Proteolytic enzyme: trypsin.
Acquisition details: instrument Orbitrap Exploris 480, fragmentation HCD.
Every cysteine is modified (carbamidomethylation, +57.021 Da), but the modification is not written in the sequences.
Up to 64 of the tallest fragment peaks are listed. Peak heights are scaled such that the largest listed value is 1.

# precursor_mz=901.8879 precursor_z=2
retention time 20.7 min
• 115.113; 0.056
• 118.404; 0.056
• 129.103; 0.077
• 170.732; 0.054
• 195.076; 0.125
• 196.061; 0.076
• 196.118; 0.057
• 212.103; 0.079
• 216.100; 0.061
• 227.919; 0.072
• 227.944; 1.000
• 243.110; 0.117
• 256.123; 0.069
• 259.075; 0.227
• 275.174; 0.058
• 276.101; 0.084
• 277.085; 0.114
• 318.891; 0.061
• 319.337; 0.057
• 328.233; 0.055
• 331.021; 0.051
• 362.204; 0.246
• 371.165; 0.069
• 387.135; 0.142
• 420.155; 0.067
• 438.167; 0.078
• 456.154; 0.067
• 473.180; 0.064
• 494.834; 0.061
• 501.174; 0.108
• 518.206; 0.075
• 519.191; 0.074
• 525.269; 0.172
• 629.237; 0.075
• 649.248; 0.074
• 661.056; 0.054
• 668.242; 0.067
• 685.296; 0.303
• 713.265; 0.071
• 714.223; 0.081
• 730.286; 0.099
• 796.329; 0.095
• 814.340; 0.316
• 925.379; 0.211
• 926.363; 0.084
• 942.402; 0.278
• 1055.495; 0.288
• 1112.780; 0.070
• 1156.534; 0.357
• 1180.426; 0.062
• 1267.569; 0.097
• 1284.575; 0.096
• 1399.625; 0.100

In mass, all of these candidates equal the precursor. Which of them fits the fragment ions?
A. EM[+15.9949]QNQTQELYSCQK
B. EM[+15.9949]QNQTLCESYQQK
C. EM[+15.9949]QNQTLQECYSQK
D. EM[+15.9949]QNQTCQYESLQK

Answer: C
The counts of b and y ions that match are 7 for A, 7 for B, 11 for C and 6 for D.

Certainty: 99%
Explained peaks: y9 (1156.53); y6 (814.34); y5 (685.30); y8 (1055.50); y7 (942.40); y3 (362.20); b2-H2O (259.08); y7-NH3 (925.38); y4 (525.27); b3-H2O (387.14); int(QN) (243.11); b2 (277.09); b4-H2O (501.17); b6-H2O (730.29); y10-NH3 (1267.57); y10 (1284.58); y6-H2O (796.33); int(M[+15.9949]Q) (276.10); y1-H2O (129.10); b5-H2O (629.24); int(M[+15.9949]QNQ) (518.21); b4 (519.19); int(SQ) (216.10); y2 (275.17)